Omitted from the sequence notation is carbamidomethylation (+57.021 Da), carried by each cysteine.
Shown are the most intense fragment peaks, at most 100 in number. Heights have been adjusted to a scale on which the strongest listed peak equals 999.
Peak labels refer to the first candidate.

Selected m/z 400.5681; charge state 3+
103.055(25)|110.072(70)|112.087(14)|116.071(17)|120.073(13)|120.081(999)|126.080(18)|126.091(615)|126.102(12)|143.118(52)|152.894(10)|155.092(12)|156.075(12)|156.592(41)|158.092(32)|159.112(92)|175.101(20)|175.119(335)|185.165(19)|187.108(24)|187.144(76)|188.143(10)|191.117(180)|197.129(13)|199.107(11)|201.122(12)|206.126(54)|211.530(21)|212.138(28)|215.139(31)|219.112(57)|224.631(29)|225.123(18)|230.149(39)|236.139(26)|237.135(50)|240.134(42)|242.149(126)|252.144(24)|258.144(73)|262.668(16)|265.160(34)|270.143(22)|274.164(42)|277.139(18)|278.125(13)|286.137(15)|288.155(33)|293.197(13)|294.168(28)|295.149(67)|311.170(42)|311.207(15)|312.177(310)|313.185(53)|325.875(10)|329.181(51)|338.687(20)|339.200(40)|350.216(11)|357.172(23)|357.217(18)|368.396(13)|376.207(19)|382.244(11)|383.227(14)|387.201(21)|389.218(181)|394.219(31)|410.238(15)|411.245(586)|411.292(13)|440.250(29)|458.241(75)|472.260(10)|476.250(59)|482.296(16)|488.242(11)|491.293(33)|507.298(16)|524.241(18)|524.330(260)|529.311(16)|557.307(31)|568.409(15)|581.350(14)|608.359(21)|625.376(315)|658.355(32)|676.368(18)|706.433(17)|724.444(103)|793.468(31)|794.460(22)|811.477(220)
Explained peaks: 175.119 [y1] | 312.177 [y2] | 156.592 [y2++] | 411.245 [y3] | 206.126 [y3++] | 524.330 [y4] | 262.668 [y4++] | 625.376 [y5] | 724.444 [y6] | 811.477 [y7] | 491.293 [y8++] | 219.112 [b2] | 389.218 [b3] | 476.250 [b4] | 676.368 [b6] | 338.687 [b6++] | 158.092 [y1-NH3] | 294.168 [y2-H2O] | 295.149 [y2-NH3] | 394.219 [y3-NH3] | 507.298 [y4-NH3] | 706.433 [y6-H2O] | 793.468 [y7-H2O] | 458.241 [b4-H2O] | 557.307 [b5-H2O] | 658.355 [b6-H2O] | 191.117 [a2] | 159.112 [int(SV-CO)] | 187.108 [int(SV)] | 187.144 [int(TI-CO)] | 197.129 [int(TI-H2O)] | 201.122 [int(VT)] | 215.139 [int(TI)] | 230.149 [int(K(ac)S-CO)] | 237.135 [int(VH)] | 240.134 [int(K(ac)S-H2O)] | 242.149 [int(AK(ac))] | 258.144 [int(K(ac)S)] | 270.143 [int(SVT-H2O)] | 288.155 [int(SVT)] | 311.170 [int(AK(ac)S-H2O)] | 329.181 [int(AK(ac)S)] | 350.216 [int(IVH)] | 110.072 [Imm-H] | 112.087 [Imm-R-NH3] | 120.081 [Imm-F] | 126.091 [Imm-K(ac)-NH3] | 143.118 [Imm-K(ac)]
Top candidate: FAK(ac)SVTIVHR
Confidence: 0.99
Modified residues: acetylation on K3; Precursor error: +0.2 ppm; From protein: Thioredoxin reductase (trxB, P52215); Location: 168-177; Measured neutral mass: 1198.682 Da; Order not shown by the fragments: F1-A2

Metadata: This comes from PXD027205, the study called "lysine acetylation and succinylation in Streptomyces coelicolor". Sampled organism(s): Streptomyces coelicolor. Recorded for this sample: strain: M145; material: mycelium cells; medium: TSB with 50 mM glucose; time: log phase, 2 days. Digestion enzyme: trypsin. Setup: Q Exactive HF-X, HCD.